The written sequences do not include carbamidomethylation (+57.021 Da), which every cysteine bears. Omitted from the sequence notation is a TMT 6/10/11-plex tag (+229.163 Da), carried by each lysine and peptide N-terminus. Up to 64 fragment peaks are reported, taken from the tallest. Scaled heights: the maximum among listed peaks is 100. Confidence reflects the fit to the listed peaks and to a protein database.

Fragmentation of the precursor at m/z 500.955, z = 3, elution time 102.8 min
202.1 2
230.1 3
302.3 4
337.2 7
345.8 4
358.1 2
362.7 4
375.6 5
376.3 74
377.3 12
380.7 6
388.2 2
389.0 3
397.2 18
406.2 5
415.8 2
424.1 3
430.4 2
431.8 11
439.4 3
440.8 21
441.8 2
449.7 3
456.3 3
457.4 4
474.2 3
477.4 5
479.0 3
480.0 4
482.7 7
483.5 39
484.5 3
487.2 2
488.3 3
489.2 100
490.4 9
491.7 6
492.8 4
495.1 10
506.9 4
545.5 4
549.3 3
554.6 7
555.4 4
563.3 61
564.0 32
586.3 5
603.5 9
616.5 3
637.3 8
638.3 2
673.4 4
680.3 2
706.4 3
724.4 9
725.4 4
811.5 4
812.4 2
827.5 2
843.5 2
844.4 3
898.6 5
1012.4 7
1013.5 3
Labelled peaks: 376.3 (y(1) +K), 489.2 (y(2) +L), 603.5 (y(3) +N), 345.8 (y(4)^2 +S), 474.2 (b(2) +MI), 637.3 (b(3) +Y), 724.4 (b(4) +S), 811.5 (b(5) +S), 406.2 (b(5)^2), 898.6 (b(6) +S), 1012.4 (b(7) +N), 563.3 (b(8)^2 +L), 456.3 (b(2)-H2O), 397.2 (b(5)-H2O^2), 440.8 (b(6)-H2O^2), 495.1 (p-H2O^3), 377.3 (y(1) isotope), 490.4 (y(2) isotope), 638.3 (b(3) isotope), 725.4 (b(4) isotope), 812.4 (b(5) isotope), 1013.5 (b(7) isotope)
Likeliest peptide: MIYSSSNLK (0.99)
Modifications: only the fixed ones; Chemical formula: C61[13C]8H115N13[15N]2O19S; Species: Homo sapiens

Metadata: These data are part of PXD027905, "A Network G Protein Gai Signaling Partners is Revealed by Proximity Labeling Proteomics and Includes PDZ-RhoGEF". The specimen is from Homo sapiens. The enzyme used for digestion was trypsin. Recorded with CID fragmentation (instrument: Orbitrap Fusion). Low-resolution MS/MS; allow 0.5 m/z on fragment masses.